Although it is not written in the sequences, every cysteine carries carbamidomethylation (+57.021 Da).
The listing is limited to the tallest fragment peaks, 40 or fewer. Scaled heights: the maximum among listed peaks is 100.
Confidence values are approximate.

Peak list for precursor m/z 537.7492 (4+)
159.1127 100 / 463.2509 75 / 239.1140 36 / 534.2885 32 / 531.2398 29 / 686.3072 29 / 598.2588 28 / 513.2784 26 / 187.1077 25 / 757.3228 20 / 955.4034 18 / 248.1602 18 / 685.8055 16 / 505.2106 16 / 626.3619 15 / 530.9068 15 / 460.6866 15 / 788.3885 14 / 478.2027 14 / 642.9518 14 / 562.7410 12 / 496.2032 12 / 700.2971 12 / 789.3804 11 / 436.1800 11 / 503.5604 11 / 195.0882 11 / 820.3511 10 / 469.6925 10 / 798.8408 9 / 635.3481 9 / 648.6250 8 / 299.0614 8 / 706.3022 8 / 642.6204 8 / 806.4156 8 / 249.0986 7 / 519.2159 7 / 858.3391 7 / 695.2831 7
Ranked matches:
1) SVEQYHEHNAFGNTASQTK [0.99]
Modifications: none | Formula: C91H134N28O33 | Monoisotopic mass: 2146.9668 Da | Matched intensity: 46% | Backbone bonds with an ion: 7 of 18 | Source protein: Zinc finger protein 432 (ZNF432, O94892) | Measured neutral mass: 2146.968 Da | Order taken from the database: S1-V2, E3-N9, F11-N13, S16-Q17, T18-K19
Ion assignments: 159.1127 = a2, 463.2509 = y4, 534.2885 = y5, 598.2588 = b10^2, 187.1077 = b2, 757.3228 = b13^2, 248.1602 = y2, 788.3885 = y8-18, 562.7410 = b9^2, 789.3804 = y8-17, 798.8408 = b14-18^2
Probable second peptide in the scan: M[Oxidation]KETAENYLGHTAK, charge 3, m/z 536.93; its peaks: 513.2784 = y5, 626.3619 = y6, 706.3022 = b6, 820.3511 = b7

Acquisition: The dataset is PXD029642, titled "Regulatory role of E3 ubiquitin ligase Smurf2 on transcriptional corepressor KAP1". The material is from Homo sapiens. Sample conditions: strain: HEK293T; material: cells; genotype: FLAG-KAP1 overexpression. Proteins were proteolysed with trypsin. MS instrument: Q Exactive | fragmentation: HCD.